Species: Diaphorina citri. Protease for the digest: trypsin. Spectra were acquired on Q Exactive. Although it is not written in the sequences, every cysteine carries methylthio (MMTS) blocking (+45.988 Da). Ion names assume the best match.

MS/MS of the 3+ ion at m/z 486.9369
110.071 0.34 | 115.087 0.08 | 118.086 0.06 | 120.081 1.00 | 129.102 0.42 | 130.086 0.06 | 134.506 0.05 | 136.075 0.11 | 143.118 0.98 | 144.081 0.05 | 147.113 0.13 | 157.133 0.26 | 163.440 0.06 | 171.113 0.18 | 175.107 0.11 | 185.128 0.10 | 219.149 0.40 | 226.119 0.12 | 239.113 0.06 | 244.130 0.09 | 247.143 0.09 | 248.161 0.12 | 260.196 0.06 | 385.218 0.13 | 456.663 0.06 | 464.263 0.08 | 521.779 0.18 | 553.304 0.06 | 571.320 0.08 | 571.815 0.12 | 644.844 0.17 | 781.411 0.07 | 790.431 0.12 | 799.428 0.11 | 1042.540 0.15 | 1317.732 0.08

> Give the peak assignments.
120.081 (immonium F); 143.118 (a2); 129.102 (y1-H2O); 219.149 (internal-VF-CO); 110.071 (immonium H); 171.113 (b2); 521.779 (y9^2); 644.844 (y11^2); 1042.540 (y9); 385.218 (y3); 147.113 (y1); 248.161 (y2); 799.428 (y7); 247.143 (internal-VF); 244.130 (internal-DK); 464.263 (y8^2); 571.320 (y10^2); 781.411 (y7-H2O); 239.113 (internal-HT); 130.086 (y1-NH3)

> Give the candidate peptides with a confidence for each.
1. AVFVDKDSIVHTK (prob. 99%)

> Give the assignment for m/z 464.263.
m/z 464.263 corresponds to y8^2, i.e. the last 8 residues (KDSIVHTK), charge 2+.

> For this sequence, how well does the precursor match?
theoretical_mz=486.9366; error=+0.7 ppm.

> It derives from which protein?
Uncharacterized protein LOC113465309 (LOC113465309, A0A3Q0IPQ3), residues 94 to 106.

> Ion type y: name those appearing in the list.
y1, y2, y3, y7, y8, y9, y10 and y11.